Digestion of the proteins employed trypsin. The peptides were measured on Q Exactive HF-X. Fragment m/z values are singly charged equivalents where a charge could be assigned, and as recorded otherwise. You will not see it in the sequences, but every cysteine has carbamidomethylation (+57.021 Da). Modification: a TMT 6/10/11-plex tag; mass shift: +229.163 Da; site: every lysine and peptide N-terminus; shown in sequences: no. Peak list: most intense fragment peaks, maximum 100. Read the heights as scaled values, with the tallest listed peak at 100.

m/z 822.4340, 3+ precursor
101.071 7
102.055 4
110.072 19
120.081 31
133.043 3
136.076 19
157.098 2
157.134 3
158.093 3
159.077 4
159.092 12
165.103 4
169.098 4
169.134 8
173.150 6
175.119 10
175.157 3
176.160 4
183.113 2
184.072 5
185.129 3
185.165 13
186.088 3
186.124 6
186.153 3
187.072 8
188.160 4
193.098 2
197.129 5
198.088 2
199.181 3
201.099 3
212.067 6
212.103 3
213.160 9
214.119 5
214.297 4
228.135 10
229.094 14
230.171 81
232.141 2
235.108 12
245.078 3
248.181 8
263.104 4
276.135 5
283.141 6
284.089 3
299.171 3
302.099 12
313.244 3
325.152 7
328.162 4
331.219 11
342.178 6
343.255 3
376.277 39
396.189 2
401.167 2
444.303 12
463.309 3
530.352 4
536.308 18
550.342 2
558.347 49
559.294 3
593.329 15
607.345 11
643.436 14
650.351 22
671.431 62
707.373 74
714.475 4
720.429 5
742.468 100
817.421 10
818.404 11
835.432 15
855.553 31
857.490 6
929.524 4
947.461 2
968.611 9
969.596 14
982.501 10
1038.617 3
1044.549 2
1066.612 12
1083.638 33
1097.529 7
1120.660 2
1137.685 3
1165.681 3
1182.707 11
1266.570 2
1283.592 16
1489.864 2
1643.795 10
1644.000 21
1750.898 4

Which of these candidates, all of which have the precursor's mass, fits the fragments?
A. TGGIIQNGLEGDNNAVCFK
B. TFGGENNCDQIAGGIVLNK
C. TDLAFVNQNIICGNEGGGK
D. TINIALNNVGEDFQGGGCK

D, peptide TINIALNNVGEDFQGGGCK. b and y ion matches: 5 for A, 2 for B, 2 for C and 18 for D.

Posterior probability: 99%
Matched peaks:
imm. Q	101.071
imm. E	102.055
imm. F	120.081
imm. C(cam)	133.043
int VG	157.098
int IA-CO	157.134
int QG-CO	158.093
int GE-CO	159.077
int IA	185.129
int QG	186.088
int NV-CO	186.124
int GE	187.072
int NN-CO	201.099
int NV	214.119
int IN	228.135
int NN	229.094
intact tag	230.171
int DF-CO	235.108
int ED	245.078
int DF	263.104
int FQ	276.135
int GED-H2O	284.089
int NIA	299.171
int GED	302.099
int NNV	328.162
b1	331.219
int LNN	342.178
y1	376.277
int VGED	401.167
b2	444.303
a3	530.352
y2	536.308
b3	558.347
y3	593.329
a4	643.436
y4	650.351
b4	671.431
y5	707.373
a5	714.475
b5	742.468
y6-NH3	818.404
y6	835.432
b6	855.553
b7	969.596
y7	982.501
b8-NH3	1066.612
b8	1083.638
y8	1097.529
b9-NH3	1165.681
b9	1182.707
y10-NH3	1266.570
y10	1283.592